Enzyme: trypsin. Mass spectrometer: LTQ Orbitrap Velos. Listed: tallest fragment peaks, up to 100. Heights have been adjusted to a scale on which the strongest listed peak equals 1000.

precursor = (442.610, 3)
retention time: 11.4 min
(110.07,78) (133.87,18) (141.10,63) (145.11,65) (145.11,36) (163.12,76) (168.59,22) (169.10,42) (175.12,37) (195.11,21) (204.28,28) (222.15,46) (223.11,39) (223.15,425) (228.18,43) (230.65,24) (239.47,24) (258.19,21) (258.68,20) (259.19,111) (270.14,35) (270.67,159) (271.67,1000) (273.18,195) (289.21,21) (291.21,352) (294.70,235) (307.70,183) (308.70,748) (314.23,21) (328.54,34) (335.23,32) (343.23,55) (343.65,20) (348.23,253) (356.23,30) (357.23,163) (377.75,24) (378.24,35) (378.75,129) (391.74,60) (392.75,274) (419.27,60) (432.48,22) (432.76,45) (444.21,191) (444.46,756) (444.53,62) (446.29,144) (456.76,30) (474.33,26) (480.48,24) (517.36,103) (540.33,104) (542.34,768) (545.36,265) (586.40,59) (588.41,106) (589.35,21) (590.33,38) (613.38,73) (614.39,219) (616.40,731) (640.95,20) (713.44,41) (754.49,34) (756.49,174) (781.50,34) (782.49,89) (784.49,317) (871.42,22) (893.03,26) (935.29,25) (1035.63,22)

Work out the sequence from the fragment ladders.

Charge 3+ and m/z 442.610 put the neutral mass of the precursor at 1324.808 Da.

The y ladder begins at 19.018 (water plus a proton) and is read from the C-terminus:
y1 291.21: +272.19 = K(+144.10)
y2 348.23: +57.02 = G
y4 542.34: +194.11 = possibly P + P
y5 613.38: +71.04 = A
Interval from the last y ion to the full peptide (MH+): 712.44 = an open gap

From a start of one proton (1.007), the b ions read from the N-terminal end:
b2 474.33: +473.32 = a gap that could be G + K(+144.10), after taking off the terminal +144.10
b3 545.36: +71.03 = A
b4 616.40: +71.04 = A
b5 713.44: +97.04 = P
b6 784.49: +71.05 = A

What the steps support is [473.32]AAPA[194.11]GK(+144.10); they leave the rest open.

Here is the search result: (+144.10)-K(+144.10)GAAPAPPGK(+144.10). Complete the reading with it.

473.32: (+144.10)-K(+144.10)G, 473.321 by calculation
194.11: PP, 194.106 by calculation
Whole peptide: calculated 1324.819 Da, measured 1324.808.

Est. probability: 99%
Marked peaks: 141.10 (AP-CO internal); 145.11 (cleaved tag); 169.10 (AP internal); 195.11 (PP internal); 223.15 (y3++); 271.67 (y4++); 273.18 (b3++); 291.21 (y1); 308.70 (b4++); 348.23 (y2); 357.23 (b5++); 392.75 (b6++); 432.76 (b7-NH3++); 474.33 (b2); 517.36 (a3); 542.34 (y4); 545.36 (b3); 588.41 (a4); 613.38 (y5); 616.40 (b4); 713.44 (b5); 756.49 (a6); 784.49 (b6)